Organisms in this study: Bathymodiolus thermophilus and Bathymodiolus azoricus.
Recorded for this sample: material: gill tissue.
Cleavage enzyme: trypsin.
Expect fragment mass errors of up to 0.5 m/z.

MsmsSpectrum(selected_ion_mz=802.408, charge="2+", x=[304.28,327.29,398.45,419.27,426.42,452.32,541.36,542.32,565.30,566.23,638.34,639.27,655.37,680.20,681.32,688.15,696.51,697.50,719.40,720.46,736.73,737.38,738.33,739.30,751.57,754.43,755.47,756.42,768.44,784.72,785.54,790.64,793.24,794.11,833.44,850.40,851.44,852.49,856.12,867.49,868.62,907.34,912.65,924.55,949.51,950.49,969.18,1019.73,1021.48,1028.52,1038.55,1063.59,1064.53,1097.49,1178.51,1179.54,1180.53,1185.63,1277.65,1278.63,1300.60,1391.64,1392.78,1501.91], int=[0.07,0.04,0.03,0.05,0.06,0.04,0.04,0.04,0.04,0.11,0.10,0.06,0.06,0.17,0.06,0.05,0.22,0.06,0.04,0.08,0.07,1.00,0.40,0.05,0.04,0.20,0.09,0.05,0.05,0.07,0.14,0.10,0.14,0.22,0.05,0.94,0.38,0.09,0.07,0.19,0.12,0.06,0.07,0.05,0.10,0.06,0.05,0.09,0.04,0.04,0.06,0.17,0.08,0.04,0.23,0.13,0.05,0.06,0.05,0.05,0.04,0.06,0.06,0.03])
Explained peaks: y2 = 304.28, y3 = 419.27, y4 = 566.23, y5 = 680.20, y6 = 737.38, y7 = 850.40, y8 = 949.51, y9 = 1063.59, y10 = 1178.51, y11 = 1277.65, y12 = 1391.64, y12++ = 696.51, b3 = 327.29, b4 = 426.42, b5 = 541.36, b6 = 655.37, b7 = 754.43, b8 = 867.49, b9 = 924.55, b10 = 1038.55, b11 = 1185.63, b12 = 1300.60, y6-H2O = 719.40, y7-NH3 = 833.44, b6-NH3 = 638.34, b10-NH3 = 1021.48, parent-H2O++ = 793.24, y5 iso1 = 681.32, y6 iso1 = 738.33, b7 iso1 = 755.47, y7 iso1 = 851.44, b8 iso1 = 868.62, y8 iso1 = 950.49, y9 iso1 = 1064.53, y10 iso1 = 1179.54, y12 iso1 = 1392.78
Putative IDs:
- LVNVDNVLGNFDER | 0.99
Measured neutral mass: 1602.801 Da